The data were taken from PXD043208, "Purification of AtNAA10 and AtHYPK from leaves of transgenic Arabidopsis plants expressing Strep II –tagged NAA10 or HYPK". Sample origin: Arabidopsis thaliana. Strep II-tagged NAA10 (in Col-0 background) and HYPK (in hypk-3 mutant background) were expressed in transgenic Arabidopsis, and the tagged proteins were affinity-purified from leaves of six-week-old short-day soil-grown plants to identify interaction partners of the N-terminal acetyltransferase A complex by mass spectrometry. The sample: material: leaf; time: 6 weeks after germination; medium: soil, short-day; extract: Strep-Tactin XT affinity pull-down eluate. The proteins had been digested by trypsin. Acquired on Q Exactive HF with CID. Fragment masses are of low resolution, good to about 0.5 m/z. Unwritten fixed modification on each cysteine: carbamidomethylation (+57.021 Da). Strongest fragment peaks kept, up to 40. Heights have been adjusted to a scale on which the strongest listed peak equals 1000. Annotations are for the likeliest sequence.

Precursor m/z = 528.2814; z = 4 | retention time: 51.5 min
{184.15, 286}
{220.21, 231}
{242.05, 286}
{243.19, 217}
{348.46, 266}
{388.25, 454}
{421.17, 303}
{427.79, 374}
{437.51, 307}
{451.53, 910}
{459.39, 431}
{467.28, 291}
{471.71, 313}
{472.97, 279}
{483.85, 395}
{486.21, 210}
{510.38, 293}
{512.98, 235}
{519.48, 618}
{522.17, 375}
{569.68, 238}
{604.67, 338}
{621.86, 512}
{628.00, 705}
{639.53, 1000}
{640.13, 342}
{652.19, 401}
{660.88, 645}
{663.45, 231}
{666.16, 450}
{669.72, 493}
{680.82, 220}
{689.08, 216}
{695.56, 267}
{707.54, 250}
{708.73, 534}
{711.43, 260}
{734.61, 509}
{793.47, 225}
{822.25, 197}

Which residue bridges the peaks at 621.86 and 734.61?
The gap is 112.75, which matches leucine or isoleucine (L/I), residue mass 113.08.

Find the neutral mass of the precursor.
Result 2109.096 Da; calc: (m/z − 1.00728) × 4.

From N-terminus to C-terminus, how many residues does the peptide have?
17 residues.

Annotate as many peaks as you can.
{"451.53": "y3", "621.86": "y5", "734.61": "y6", "486.21": "y8^2", "708.73": "y11^2", "472.97": "y11^3", "628.00": "y15^3", "471.71": "b4", "695.56": "b6", "348.46": "b6^2", "639.53": "b10^2", "689.08": "b11^2"}

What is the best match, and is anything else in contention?
NDIKSHVCWHVLGLLYR (0.98)

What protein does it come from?
N-terminal acetyltransferase A complex auxiliary subunit NAA15 (NAA15, Q8VZM1), residues 72 to 88; it is shared, with other genes numbering 2.

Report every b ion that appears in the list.
b4, b6, b10 and b11.